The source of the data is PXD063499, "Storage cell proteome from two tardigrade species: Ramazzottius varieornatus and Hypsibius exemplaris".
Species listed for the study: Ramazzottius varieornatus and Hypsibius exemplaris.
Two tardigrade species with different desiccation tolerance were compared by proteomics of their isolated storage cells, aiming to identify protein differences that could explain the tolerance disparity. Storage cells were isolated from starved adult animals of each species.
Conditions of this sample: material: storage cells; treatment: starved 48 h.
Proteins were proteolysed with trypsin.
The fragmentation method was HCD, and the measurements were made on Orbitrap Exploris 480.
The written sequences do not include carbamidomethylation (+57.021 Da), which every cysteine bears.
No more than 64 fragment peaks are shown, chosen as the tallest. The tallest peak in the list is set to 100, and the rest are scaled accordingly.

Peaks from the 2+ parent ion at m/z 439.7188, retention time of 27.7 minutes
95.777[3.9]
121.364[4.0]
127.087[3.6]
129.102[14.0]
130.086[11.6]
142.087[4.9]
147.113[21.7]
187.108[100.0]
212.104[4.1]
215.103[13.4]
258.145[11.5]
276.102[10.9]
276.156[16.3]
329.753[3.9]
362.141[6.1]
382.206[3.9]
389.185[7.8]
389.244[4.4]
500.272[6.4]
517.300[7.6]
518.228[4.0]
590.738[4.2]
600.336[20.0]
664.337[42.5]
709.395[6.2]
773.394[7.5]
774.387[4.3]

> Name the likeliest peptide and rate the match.
1) DVM(ox)QIEK (almost certain)

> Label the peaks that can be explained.
129.102 [y1-H2O]; 130.086 [y1-NH3]; 147.113 [y1]; 187.108 [a2]; 215.103 [b2]; 258.145 [y2-H2O]; 276.102 [int(M(ox)Q)]; 276.156 [y2]; 362.141 [b3]; 382.206 [y6++]; 389.185 [int(M(ox)QI)]; 389.244 [y3]; 500.272 [y4-NH3]; 517.300 [y4]; 518.228 [int(M(ox)QIE)]; 600.336 [y5-CH4SO]; 664.337 [y5]

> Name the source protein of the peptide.
Vitellogenin-6 (BV898_04117, A0A1W0X3L9, Hypsibius exemplaris), residues 95 to 101.

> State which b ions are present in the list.
b2 and b3.

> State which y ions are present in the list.
y1, y2, y3, y4, y5 and y6.

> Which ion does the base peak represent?
m/z 187.108 is due to a2, that is, the first 2 residues (DV), charge 1+, minus CO.